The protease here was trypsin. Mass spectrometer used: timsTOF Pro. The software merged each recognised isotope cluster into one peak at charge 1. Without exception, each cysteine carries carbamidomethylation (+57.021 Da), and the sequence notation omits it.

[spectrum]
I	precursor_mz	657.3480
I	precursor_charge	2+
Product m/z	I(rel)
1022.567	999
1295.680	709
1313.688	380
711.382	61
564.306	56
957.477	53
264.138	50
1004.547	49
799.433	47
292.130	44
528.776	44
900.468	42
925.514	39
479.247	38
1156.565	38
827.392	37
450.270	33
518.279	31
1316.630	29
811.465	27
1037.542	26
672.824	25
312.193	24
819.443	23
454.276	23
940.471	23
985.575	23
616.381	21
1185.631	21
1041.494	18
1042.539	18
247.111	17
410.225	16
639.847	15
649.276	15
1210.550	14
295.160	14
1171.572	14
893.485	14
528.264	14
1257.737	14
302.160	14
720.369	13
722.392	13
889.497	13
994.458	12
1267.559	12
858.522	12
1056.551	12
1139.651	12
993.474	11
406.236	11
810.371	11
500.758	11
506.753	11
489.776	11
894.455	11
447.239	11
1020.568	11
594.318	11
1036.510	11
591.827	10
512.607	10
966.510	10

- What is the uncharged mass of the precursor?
  1312.681 Da, the result of (m/z minus 1.00728) times 2.

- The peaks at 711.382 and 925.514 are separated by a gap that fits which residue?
  The match is lysine (K) with hydroxyisobutyrylation: gap 214.132, residue mass 214.132.

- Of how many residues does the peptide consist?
  Peptide length = 10 residues.

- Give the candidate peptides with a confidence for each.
  QYPK[+86.0368]FNFVGK
Chance of being right: 90%

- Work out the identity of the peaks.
  a2 = 264.138 | b2 = 292.130 | y4 = 450.270 | y6 = 711.382 | PK[+86.0368]FNF internal = 720.369 | PK[+86.0368]FNFV internal = 819.443 | y7 = 925.514 | b7-H2O = 993.474 | b7-NH3 = 994.458 | y8 = 1022.567 | y9 = 1185.631 | prec = 1313.688